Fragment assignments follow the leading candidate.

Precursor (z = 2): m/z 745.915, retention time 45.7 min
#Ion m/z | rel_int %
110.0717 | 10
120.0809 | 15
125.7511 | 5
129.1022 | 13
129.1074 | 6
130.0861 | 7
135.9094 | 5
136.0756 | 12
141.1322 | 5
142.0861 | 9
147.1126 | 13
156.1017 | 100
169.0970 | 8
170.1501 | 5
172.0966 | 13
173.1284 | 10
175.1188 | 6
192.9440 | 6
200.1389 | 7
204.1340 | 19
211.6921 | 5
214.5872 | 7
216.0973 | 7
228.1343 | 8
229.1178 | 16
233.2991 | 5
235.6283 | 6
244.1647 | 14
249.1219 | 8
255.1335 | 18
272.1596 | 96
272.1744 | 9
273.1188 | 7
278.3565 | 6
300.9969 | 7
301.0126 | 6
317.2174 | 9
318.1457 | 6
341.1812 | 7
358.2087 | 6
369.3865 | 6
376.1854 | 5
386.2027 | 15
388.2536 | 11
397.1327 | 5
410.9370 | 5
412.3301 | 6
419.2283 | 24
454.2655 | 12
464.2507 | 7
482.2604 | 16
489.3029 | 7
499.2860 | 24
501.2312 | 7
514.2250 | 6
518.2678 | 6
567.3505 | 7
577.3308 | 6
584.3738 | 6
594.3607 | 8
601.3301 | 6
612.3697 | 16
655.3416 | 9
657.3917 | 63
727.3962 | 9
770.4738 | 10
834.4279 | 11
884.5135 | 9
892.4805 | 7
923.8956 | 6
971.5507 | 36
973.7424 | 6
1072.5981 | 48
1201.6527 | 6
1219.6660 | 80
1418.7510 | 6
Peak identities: 147.1126: y_1 | 204.1340: y_2 | 317.2174: y_3 | 388.2536: y_4 | 489.3029: y_5 | 657.3917: y_7 | 770.4738: y_8 | 884.5135: y_9 | 971.5507: y_10 | 1072.5981: y_11 | 1219.6660: y_12 | 272.1596: b_2 | 419.2283: b_3 | 834.4279: b_7 | 129.1022: y_1-H2O | 130.0861: y_1-NH3 | 1201.6527: y_12-H2O | 601.3301: y_12-H2O++ | 255.1335: b_2-NH3 | 244.1647: a_2 | 169.0970: PA internal | 200.1389: NL-CO internal | 228.1343: NL internal | 249.1219: FT internal | 341.1812: PATA internal | 454.2655: PATAI internal | 120.0809: F immonium
Putative peptide: AK[+72.0211]FTSNLPATAIGK
Confidence: fairly high, 90%
Alternative assignments: none close
Matched intensity: 54% | Bonds covered: 11 of 13 | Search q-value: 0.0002

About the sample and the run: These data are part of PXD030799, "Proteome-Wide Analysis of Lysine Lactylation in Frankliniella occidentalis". Sample: Frankliniella sp. BIOUG14947-G11. Enzyme: trypsin. Fragment spectra were generated by HCD and measured on Q Exactive HF.